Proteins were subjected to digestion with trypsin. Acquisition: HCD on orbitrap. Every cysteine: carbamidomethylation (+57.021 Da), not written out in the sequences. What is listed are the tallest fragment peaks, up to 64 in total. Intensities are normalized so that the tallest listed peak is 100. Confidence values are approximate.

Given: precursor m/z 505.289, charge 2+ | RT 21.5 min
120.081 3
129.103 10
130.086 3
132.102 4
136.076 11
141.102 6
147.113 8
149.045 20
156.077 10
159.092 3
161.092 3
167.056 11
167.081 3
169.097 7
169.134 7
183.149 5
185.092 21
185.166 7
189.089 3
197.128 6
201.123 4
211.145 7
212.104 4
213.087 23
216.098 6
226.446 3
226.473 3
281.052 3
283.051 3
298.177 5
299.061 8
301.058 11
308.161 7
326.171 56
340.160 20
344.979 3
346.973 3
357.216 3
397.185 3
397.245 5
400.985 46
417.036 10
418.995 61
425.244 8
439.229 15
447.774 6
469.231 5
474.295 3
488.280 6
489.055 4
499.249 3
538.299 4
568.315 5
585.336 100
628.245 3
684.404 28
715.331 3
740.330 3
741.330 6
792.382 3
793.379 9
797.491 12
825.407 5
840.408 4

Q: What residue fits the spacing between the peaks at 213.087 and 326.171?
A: Spacing 113.084 -> leucine or isoleucine (L/I), residue mass 113.084.

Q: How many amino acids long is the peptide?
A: Residues: 9.

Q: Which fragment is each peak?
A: 147.113 [y1], 488.280 [y4], 585.336 [y5], 684.404 [y6], 797.491 [y7], 447.774 [y8^2], 213.087 [b2], 326.171 [b3], 425.244 [b4], 129.103 [y1-H2O], 130.086 [y1-NH3], 357.216 [y3-NH3], 568.315 [y5-NH3], 308.161 [b3-H2O], 185.092 [a2], 298.177 [a3], 397.245 [a4], 169.134 [internal VP-CO], 183.149 [internal PL-CO], 197.128 [internal VP], 211.145 [internal PL], 212.104 [internal PN], 340.160 [internal PNQ], 439.229 [internal VPNQ]

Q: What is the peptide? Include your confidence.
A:
  DPLVPNQVK (prob. 0.99)

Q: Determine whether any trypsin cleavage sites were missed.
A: None.

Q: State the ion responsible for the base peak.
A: m/z 585.336 is identified as y5, representing the last 5 residues (PNQVK), charge 1+.